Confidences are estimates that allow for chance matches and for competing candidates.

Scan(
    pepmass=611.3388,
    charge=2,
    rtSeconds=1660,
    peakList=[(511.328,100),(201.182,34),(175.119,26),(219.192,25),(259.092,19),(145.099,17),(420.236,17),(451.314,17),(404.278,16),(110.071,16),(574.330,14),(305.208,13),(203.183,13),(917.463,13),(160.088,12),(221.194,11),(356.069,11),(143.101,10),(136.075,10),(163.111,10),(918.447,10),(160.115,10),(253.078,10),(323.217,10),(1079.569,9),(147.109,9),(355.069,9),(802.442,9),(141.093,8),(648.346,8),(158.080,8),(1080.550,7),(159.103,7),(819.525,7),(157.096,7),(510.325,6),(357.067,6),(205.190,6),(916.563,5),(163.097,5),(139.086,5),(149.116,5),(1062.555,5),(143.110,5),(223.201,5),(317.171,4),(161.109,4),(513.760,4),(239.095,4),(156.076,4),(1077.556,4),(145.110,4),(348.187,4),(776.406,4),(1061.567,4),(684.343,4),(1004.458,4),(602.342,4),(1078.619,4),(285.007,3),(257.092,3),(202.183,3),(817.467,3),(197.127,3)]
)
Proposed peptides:
1. [iTRAQ8plex]-DLDQASLR, 90%
Monoisotopic mass: 1220.6668 Da; Error: -3.0 ppm; Intensity explained: 14%; Bond coverage: 4 of 7; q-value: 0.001; Taxon: Penaeus vannamei; Precursor neutral mass: 1220.663 Da
Explained peaks:
y1 175.119
b1 420.236
y5 574.330
b6-NH3 917.463
y7 802.442
b3 648.346
b4 776.406
parent-H2O++ 602.342

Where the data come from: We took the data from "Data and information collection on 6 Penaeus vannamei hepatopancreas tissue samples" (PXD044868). organism=Penaeus vannamei. Experimental condition: material: hepatopancreas; treatment: white spot syndrome virus infection; time: 12 h post infection. Peptides were generated by digestion with trypsin. The mass spectrometer used for acquisition was Q Exactive HF.